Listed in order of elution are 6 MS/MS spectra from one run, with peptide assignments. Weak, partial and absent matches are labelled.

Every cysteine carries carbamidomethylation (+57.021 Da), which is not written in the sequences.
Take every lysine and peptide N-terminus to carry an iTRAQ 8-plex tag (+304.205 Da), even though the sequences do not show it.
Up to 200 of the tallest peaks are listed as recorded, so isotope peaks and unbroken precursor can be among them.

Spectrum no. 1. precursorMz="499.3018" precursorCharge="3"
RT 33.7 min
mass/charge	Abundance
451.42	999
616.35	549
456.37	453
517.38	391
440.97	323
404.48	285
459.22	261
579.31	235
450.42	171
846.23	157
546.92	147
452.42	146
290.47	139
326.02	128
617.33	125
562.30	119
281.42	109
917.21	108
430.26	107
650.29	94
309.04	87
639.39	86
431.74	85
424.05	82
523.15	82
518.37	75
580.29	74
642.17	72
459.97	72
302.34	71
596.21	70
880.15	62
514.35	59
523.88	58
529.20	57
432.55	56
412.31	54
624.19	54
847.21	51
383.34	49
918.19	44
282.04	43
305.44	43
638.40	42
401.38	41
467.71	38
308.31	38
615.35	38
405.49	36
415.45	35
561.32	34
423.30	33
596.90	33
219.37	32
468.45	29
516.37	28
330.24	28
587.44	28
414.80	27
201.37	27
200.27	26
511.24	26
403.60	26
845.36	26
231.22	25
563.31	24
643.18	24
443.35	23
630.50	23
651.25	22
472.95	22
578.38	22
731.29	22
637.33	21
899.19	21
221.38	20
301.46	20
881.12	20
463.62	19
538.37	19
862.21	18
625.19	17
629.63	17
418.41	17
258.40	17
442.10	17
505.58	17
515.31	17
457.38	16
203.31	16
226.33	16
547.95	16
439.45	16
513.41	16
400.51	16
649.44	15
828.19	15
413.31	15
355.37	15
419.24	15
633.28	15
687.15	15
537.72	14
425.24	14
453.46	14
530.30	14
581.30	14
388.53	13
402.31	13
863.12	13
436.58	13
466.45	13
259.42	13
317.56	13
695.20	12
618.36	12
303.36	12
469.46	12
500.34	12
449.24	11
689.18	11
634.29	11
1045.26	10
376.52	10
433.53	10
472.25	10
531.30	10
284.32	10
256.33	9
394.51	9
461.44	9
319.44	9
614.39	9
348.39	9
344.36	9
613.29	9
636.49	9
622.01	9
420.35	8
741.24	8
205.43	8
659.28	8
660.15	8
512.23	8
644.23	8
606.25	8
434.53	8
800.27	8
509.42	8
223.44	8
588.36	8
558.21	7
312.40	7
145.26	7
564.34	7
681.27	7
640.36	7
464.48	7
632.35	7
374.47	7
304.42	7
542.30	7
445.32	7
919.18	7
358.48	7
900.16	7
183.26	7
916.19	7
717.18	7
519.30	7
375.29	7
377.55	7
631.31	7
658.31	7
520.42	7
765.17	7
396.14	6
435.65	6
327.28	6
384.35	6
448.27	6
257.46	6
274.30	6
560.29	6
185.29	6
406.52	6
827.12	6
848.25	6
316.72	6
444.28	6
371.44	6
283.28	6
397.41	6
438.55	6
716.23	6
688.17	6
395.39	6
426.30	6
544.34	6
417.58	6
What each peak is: y2^2+ = 290.47, y3^2+ = 326.02, y4^2+ = 383.34, b5^2+ = 424.05, y5-18^2+ = 431.74, y5^2+ = 440.97, b6-18^2+ = 450.42, y1 = 451.42, y1 iso1 = 452.42, b6^2+ = 459.22, b2 = 517.38, b2 iso1 = 518.37, b7^2+ = 523.15, y7^2+ = 546.92, y2-18 = 561.32, y2-17 = 562.30, y2-17 iso1 = 563.31, y2 = 579.31, y2 iso1 = 580.29, b3 = 616.35, b3 iso1 = 617.33, y3 = 650.29, y3 iso1 = 651.25, b4 = 731.29, b5 = 846.23, b5 iso1 = 847.21, b6 = 917.21, b6 iso1 = 918.19
Best candidate: VLVN[+0.9840]DAQK, probability 98%
Mods: deamidation on N4 | Precursor error: -2.1 ppm | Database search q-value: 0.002

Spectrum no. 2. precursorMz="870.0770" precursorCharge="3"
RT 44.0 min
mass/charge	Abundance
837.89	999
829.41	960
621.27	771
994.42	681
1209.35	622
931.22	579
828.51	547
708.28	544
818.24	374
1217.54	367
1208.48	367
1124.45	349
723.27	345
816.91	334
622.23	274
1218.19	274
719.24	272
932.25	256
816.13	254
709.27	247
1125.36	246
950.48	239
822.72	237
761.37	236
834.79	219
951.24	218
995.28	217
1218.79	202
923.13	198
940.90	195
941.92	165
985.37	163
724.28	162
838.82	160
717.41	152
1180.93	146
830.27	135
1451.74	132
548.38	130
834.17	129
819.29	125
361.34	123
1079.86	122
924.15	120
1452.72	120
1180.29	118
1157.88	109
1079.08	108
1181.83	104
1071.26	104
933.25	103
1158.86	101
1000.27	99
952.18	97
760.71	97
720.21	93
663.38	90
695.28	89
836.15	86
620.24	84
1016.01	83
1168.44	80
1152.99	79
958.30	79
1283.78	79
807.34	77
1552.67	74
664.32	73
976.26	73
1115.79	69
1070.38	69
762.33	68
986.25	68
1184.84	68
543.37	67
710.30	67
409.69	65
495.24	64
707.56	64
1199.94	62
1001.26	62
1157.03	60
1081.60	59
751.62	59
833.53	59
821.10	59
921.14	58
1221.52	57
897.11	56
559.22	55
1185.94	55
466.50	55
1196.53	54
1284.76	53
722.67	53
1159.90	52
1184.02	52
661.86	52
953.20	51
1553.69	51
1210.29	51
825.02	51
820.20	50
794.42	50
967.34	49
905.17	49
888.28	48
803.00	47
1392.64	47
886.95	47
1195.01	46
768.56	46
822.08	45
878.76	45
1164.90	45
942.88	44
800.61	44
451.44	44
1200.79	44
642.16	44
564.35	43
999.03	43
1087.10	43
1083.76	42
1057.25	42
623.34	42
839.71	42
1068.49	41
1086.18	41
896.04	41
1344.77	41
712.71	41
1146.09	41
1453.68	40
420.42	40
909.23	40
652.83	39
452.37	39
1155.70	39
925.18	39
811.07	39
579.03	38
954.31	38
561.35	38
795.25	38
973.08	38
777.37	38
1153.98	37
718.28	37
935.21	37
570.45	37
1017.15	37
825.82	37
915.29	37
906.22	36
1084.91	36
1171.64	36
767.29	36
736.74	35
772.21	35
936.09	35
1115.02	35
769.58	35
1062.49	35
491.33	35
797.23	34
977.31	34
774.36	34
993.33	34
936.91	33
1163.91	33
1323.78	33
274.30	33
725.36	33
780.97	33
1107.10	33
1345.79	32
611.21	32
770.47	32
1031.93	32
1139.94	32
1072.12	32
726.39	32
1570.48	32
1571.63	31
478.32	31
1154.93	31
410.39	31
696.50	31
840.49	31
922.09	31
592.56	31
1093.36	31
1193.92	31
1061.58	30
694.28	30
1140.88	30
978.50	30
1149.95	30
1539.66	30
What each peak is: y3 = 361.34, b3 = 620.24, y5 = 621.27, y5 iso1 = 622.23, y6 = 708.28, y6 iso1 = 709.27, b4 = 719.24, b4 iso1 = 720.21, b5 = 818.24, b5 iso1 = 819.29, y7 = 836.15, y8 = 923.13, y8 iso1 = 924.15, b6 = 931.22, b6 iso1 = 932.25, b16-18^2+ = 985.37, b16^2+ = 994.42, b18^2+ = 1124.45, b20-18^2+ = 1208.48, b20^2+ = 1217.54
Best candidate: DAEVVLCGGTESM[+31.9898]SQSPYSVR, probability 85% or something unlisted, probability 15%
Mods: dioxidation on M13 | Precursor error: -0.3 ppm | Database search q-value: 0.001

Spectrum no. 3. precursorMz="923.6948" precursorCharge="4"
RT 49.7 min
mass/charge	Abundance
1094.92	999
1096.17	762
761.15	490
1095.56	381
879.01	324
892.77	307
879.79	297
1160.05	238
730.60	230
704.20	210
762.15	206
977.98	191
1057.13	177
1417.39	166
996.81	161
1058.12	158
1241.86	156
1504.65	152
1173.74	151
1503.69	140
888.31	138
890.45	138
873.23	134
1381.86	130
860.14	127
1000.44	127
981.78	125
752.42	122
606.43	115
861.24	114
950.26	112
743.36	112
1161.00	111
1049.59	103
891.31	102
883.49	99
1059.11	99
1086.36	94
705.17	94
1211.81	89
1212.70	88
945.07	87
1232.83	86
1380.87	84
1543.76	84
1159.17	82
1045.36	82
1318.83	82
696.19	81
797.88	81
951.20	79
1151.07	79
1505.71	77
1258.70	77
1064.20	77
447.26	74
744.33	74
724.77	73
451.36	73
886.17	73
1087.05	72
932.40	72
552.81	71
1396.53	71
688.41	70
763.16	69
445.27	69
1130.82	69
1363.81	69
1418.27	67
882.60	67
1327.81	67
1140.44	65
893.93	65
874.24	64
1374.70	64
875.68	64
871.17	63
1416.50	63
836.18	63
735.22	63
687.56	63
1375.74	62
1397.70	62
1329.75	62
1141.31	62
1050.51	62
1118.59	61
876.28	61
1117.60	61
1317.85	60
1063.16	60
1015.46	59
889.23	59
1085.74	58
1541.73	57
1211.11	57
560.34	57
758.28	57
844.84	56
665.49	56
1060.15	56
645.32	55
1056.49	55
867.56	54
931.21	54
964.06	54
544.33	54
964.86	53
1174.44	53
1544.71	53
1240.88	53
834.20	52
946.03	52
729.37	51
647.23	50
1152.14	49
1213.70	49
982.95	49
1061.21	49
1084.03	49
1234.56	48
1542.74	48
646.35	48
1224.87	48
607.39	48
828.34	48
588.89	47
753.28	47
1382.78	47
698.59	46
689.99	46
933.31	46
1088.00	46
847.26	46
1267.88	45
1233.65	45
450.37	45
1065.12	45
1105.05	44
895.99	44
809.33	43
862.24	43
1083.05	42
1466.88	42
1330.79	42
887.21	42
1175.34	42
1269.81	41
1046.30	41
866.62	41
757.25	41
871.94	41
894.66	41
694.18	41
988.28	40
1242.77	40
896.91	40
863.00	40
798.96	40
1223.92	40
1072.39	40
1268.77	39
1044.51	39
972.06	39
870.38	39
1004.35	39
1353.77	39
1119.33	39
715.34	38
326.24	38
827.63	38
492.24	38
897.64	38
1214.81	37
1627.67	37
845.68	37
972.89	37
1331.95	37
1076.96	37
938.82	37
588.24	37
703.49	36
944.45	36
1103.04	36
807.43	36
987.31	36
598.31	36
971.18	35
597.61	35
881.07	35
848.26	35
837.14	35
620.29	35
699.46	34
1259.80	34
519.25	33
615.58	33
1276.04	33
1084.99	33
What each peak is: -
Best candidate: no peptide assigned

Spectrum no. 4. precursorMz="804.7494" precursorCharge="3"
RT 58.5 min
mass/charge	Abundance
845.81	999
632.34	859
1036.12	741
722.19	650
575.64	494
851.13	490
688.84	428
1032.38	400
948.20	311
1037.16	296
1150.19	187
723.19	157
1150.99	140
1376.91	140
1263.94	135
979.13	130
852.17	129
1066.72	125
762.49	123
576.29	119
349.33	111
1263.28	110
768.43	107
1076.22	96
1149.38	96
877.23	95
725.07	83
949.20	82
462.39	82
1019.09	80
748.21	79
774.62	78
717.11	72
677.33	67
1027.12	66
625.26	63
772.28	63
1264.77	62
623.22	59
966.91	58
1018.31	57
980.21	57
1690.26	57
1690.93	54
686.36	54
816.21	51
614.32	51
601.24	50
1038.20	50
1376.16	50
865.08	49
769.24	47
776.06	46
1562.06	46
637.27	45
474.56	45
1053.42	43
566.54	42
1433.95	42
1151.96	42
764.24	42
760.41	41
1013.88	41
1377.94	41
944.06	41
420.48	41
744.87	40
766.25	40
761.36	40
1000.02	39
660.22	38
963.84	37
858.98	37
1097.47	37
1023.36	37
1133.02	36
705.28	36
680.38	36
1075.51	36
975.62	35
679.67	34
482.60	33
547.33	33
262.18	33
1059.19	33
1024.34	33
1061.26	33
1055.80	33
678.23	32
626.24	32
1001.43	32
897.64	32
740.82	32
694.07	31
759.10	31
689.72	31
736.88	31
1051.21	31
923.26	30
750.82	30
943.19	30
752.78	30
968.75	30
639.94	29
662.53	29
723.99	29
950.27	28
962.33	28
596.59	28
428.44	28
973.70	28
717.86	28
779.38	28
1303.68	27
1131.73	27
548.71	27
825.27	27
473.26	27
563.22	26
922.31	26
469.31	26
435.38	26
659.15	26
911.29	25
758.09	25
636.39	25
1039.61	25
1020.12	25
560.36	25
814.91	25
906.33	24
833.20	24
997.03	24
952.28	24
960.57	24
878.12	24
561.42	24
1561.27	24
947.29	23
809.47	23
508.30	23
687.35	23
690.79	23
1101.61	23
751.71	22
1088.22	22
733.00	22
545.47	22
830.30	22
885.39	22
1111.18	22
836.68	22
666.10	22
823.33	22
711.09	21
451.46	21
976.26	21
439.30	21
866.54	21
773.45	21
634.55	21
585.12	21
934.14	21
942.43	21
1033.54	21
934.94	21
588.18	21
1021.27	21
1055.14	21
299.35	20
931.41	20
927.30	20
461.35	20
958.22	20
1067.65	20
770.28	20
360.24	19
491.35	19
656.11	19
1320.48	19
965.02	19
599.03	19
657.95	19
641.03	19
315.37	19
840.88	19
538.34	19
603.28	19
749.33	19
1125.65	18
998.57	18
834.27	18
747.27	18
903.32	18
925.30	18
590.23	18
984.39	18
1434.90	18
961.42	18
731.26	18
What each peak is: y10^2+ or b8^2+ = 575.64, b9^2+ = 632.34, b10^2+ = 688.84, y6 = 722.19, y6 iso1 = 723.19, b5 = 748.21, b5 iso1 = 749.33, y13^2+ = 768.43, b13^2+ = 845.81, y7 = 851.13, y7 iso1 = 852.17, b6 = 877.23, b6 iso1 = 878.12, b7 = 948.20, b7 iso1 = 949.20, y8 = 979.13, y8 iso1 = 980.21, b16^2+ = 1032.38, y9 = 1036.12, y9 iso1 = 1037.16, b17-18^2+ = 1066.72, b17^2+ = 1076.22, y10 = 1149.38, b8 = 1150.19, b8 iso1 = 1150.99, b9 = 1263.28
Best candidate: DASVAEAW[+15.9949]LLGQEPYLSSR, probability 75% or something unlisted, probability 25%

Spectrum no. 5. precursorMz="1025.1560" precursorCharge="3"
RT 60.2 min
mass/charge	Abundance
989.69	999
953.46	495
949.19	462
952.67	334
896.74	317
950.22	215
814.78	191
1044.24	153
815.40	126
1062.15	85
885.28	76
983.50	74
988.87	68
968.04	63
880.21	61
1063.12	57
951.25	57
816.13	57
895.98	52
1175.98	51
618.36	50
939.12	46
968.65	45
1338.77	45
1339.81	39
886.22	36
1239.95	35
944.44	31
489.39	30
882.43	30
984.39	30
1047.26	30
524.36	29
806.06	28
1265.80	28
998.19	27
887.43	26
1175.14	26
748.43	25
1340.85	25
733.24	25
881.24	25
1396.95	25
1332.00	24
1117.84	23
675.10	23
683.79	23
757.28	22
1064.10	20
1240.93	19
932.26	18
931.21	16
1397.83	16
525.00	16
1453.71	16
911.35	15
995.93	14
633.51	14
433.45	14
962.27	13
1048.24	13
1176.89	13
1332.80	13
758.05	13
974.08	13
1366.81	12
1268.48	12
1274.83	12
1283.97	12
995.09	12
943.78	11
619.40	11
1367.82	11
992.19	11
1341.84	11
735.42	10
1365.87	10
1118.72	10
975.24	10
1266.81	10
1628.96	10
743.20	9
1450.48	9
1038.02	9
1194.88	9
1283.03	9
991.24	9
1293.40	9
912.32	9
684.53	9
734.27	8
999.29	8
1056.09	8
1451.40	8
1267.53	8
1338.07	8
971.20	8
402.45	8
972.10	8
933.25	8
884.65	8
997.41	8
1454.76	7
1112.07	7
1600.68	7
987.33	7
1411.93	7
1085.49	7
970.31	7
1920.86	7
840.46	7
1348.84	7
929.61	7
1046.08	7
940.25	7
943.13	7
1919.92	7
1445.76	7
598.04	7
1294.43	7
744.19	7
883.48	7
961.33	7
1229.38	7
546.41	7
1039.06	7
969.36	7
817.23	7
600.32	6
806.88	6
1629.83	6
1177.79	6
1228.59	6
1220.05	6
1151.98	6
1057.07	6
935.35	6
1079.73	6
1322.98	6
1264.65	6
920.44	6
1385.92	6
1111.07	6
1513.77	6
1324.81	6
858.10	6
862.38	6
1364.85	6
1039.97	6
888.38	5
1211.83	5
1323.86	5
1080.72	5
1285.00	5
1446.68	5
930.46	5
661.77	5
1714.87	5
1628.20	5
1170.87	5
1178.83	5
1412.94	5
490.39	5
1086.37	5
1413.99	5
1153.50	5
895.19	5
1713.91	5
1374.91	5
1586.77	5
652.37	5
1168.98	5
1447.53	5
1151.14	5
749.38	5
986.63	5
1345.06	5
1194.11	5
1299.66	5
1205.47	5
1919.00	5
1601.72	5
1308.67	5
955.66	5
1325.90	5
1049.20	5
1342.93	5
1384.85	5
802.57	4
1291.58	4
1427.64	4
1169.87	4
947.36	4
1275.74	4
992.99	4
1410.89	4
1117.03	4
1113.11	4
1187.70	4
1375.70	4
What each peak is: y4 = 489.39, y4 iso1 = 490.39, b6^2+ = 524.36, y5 = 618.36, y5 iso1 = 619.40, y6 = 733.24, y6 iso1 = 734.27, b11-18^2+ = 806.06, b11^2+ = 814.78, y14-18^2+ = 895.98, b12^2+ = 896.74, b13^2+ = 953.46, b8 = 1265.80, b8 iso1 = 1266.81, a9 = 1338.77
Best candidate: QITREDFATFDYILCM[+31.9898]DESNLR, probability 80% or something unlisted, probability 20%

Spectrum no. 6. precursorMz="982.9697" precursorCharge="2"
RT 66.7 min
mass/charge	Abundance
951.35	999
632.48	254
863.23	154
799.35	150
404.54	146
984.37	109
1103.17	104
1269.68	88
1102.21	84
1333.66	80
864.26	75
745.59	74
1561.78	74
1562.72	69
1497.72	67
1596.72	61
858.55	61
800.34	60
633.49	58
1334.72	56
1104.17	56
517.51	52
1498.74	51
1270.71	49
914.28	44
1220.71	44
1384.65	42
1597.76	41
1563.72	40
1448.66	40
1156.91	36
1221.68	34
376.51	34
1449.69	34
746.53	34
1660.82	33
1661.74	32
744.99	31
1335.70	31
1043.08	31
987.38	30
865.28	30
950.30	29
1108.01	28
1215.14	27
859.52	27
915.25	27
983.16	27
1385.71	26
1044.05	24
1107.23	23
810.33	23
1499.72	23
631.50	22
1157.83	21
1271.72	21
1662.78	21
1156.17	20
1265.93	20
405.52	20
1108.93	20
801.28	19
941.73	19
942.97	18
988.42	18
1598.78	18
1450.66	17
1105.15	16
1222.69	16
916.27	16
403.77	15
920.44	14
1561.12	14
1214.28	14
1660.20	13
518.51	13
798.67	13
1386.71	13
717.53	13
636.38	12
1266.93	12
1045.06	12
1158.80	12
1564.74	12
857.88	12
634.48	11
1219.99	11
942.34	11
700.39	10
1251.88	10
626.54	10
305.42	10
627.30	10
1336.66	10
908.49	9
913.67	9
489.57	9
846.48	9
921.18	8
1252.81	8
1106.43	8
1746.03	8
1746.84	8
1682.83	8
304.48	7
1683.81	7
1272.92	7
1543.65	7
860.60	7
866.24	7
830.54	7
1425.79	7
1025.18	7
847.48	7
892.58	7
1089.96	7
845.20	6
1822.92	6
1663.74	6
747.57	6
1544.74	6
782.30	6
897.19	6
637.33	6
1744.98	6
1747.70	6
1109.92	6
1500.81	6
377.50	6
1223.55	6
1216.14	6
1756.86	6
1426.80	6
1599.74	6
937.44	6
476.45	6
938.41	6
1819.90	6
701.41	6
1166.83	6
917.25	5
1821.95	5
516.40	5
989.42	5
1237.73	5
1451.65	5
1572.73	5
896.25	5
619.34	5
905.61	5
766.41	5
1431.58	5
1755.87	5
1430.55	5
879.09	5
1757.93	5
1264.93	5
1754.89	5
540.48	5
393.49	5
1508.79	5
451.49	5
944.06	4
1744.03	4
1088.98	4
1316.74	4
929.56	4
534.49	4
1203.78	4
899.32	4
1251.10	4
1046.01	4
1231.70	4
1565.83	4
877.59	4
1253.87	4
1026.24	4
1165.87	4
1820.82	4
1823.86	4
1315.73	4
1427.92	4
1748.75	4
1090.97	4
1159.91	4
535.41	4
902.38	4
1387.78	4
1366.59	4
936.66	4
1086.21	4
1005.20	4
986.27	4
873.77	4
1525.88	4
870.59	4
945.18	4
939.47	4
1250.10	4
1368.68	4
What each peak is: a1 = 376.51, b1 = 404.54, b1 iso1 = 405.52, b2 = 517.51, b2 iso1 = 518.51, b3 = 632.48, b3 iso1 = 633.49, b4 = 745.59, b4 iso1 = 746.53, b5 = 858.55, b5 iso1 = 859.52, y5 = 863.23, y5 iso1 = 864.26, y8 = 1220.71, y8 iso1 = 1221.68, b8 = 1265.93, b8 iso1 = 1266.93, y9 = 1333.66, y9 iso1 = 1334.72, y10 = 1448.66, y10 iso1 = 1449.69, y11 = 1561.78, y11 iso1 = 1562.72
Best candidate: VLDILEDYCM[+15.9949]W[+31.9898]R, probability 90%
Mods: oxidation on M10 and dioxidation on W11 | Precursor error: -4.0 ppm | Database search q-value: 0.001

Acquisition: The sample under study is from Rattus rattus. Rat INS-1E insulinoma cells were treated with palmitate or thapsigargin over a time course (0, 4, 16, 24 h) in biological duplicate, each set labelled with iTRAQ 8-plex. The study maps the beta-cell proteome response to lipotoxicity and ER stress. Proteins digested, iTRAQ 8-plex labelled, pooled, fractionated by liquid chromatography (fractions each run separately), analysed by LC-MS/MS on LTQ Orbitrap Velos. Sample conditions: material: INS-1E insulinoma cells; strain: INS-1E. Digestion protease: trypsin. How were the spectra acquired? On LTQ Orbitrap Velos, using CID. Fragment m/z values are accurate only to about 0.5.